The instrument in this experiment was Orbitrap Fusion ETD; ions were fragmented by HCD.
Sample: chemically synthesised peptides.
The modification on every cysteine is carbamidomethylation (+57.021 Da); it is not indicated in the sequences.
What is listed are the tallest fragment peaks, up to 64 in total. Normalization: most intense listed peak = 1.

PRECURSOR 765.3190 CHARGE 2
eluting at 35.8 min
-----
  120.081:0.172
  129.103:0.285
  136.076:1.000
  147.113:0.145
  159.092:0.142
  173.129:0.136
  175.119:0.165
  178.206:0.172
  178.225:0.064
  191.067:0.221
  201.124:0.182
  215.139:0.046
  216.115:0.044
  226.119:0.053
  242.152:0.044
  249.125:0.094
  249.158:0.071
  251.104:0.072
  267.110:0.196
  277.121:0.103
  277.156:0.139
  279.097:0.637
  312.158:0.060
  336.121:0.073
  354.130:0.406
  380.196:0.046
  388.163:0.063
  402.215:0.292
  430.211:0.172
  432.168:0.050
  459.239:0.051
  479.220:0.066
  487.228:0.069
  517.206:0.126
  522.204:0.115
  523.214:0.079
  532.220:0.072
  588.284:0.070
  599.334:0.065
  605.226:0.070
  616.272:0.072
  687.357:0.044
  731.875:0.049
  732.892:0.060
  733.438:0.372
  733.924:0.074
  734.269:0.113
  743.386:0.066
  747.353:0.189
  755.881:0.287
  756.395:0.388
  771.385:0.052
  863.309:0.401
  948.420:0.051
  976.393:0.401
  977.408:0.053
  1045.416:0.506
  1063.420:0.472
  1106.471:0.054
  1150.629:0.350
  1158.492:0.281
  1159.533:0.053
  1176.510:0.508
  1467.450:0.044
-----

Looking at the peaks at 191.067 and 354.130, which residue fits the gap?
Gap: 163.063 | Match: tyrosine (Y) | Residue mass: 163.063

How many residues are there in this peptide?
Peptide length = 13 residues.

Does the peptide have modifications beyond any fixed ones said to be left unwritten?
No, none to report.

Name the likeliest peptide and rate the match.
{"KDDMDEEISIYDG": 0.99}

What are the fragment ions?
136.08: imm. Y
279.10: YD internal
1176.51: b10
1045.42: b9-H2O
1063.42: b9
354.13: y3
863.31: b7
976.39: b8
1158.49: b10-H2O
191.07: y2
201.12: IS internal
277.16: IY internal
173.13: IS-CO internal
734.27: b6
523.21: b9-H2O++
336.12: y3-H2O
532.22: b9++
251.10: YD-CO internal
249.16: IY-CO internal
605.23: b5
479.22: SIYD internal
226.12: b2-H2O
977.41: b8 iso1

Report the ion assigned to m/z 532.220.
You are looking at b9++ at m/z 532.220, which corresponds to the first 9 residues (KDDMDEEIS), charge 2+.